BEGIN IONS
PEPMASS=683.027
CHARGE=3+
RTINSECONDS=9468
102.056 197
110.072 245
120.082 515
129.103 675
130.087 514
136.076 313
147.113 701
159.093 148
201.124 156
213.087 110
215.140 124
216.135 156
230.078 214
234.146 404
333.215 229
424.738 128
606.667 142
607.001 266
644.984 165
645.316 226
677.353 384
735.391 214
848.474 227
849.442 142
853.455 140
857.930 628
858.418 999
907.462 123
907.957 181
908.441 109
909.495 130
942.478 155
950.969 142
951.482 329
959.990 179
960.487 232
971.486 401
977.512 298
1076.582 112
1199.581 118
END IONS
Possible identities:
1. NDLTREEIVELMRDVSK | almost certain
Modifications: none
Cleavages seen: 8 of 16
Observed mass: 2046.059 Da
Order taken from the database: N1-D2, L3-I8, M12-D14
Peak annotations:
147.113	y1
129.103	y1-H2O
857.930	b14++
130.087	y1-NH3
234.146	y2
971.486	b8
677.353	precursor-NH3+++
977.512	y8
607.001	y15+++ iso1
960.487	y8-NH3
333.215	y3
848.474	y7
230.078	b2
735.391	y6
102.056	imm E
907.957	b15++ iso1
216.135	y2-H2O
606.667	y15+++
909.495	y15++
424.738	y7++
215.140	int(LT)
907.462	b15++
1076.582	y9

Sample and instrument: The biological material was derived from Homo sapiens. Sample details: method: Q Exactive, LC-MS/MS. The proteins had been digested by trypsin. Fragmentation used: HCD.